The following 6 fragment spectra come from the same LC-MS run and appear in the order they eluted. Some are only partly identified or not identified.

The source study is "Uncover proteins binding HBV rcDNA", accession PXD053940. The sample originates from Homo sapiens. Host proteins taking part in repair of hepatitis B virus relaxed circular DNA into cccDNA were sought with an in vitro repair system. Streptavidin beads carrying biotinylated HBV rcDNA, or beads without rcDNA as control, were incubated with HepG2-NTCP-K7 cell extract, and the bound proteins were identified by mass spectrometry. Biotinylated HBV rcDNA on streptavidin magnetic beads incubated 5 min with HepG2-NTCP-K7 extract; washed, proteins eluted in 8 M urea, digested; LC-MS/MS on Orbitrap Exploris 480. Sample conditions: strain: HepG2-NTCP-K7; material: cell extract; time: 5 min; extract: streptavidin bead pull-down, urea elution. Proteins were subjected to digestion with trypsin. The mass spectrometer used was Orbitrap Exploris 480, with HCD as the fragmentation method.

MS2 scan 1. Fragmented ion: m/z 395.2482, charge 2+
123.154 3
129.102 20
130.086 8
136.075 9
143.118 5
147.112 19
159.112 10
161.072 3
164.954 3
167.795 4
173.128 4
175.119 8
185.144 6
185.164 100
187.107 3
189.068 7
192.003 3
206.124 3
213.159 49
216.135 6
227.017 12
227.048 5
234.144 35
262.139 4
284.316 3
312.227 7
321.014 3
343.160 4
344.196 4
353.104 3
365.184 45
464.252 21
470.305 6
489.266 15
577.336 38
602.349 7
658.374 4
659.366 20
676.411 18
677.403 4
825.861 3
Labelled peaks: 147.112 y1; 234.144 y2; 365.184 y3; 464.252 y4; 577.336 y5; 676.411 y6; 213.159 b2; 129.102 y1-H2O; 130.086 y1-NH3; 216.135 y2-H2O; 185.164 a2; 312.227 VIV internal
Sequence: IVIVMSK (tentative, 45%) or LVLVMSK (tentative, 45%)

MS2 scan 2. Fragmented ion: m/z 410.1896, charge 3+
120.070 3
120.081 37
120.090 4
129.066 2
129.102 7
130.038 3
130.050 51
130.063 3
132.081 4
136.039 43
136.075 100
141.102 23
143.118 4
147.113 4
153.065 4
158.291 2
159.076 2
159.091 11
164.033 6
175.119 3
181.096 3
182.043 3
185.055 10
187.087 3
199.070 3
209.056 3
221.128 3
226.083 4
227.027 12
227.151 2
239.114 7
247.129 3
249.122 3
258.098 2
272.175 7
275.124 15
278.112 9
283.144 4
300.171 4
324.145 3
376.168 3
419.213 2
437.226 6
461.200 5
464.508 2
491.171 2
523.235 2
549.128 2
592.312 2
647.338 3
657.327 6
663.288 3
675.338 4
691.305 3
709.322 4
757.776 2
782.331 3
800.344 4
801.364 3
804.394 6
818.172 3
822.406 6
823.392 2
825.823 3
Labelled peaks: none
Sequence: no confident match

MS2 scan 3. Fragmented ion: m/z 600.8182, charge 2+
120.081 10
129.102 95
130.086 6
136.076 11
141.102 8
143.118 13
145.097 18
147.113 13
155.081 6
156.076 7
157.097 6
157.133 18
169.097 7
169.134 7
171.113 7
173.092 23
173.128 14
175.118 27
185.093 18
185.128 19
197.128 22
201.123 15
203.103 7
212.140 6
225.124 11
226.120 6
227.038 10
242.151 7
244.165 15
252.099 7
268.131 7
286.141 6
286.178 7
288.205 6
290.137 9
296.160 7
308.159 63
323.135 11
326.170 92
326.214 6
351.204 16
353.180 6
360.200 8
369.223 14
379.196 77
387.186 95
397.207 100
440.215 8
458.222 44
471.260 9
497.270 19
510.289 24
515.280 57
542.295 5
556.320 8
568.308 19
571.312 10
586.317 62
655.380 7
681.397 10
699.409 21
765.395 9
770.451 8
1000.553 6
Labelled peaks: none
Sequence: unknown

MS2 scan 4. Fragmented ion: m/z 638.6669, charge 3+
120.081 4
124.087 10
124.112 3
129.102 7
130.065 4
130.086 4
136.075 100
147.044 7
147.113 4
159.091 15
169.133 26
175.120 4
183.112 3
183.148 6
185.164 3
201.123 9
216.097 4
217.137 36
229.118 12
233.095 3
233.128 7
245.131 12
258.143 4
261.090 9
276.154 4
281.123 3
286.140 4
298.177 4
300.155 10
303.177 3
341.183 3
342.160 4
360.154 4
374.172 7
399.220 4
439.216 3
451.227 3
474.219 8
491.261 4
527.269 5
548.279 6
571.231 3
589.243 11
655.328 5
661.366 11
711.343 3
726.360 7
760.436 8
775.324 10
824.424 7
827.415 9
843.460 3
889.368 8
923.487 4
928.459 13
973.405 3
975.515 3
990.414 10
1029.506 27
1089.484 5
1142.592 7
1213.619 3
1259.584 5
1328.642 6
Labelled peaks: 175.120 y1; 303.177 y2; 527.269 y4; 655.328 y5; 726.360 y6; 827.415 y7; 928.459 y8; 1029.506 y9; 1142.592 y10; 1213.619 y11; 1328.642 y12; 245.131 b2; 374.172 b3; 217.137 a2; 300.155 IDA internal; 399.220 VIDA internal
Sequence: IMEVIDAITTTAQSHQR (leaning, 75%) or IMEIVDAITTTAQSHQR (doubtful, 10%)

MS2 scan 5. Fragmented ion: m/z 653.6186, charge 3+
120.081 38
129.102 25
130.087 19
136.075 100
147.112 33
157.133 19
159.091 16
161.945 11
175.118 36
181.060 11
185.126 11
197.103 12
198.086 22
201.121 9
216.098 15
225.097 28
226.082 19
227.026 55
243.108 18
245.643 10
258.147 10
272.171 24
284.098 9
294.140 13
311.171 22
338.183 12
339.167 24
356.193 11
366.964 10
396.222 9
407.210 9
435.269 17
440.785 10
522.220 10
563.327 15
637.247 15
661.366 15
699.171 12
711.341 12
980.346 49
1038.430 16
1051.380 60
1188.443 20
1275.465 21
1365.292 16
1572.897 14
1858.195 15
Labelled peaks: none
Sequence: no confident match

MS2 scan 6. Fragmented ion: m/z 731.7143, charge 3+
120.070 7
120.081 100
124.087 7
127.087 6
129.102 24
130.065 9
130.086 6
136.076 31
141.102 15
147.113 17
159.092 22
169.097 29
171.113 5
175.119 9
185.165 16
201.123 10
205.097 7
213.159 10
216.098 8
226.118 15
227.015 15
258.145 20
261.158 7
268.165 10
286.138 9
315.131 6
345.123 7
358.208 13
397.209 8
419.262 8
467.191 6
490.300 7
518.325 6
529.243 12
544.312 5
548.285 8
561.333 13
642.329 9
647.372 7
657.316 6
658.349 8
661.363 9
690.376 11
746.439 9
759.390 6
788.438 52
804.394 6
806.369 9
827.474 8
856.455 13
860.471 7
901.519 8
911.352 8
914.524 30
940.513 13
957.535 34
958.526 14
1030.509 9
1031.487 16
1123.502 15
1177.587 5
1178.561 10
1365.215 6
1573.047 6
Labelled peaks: none
Sequence: unassigned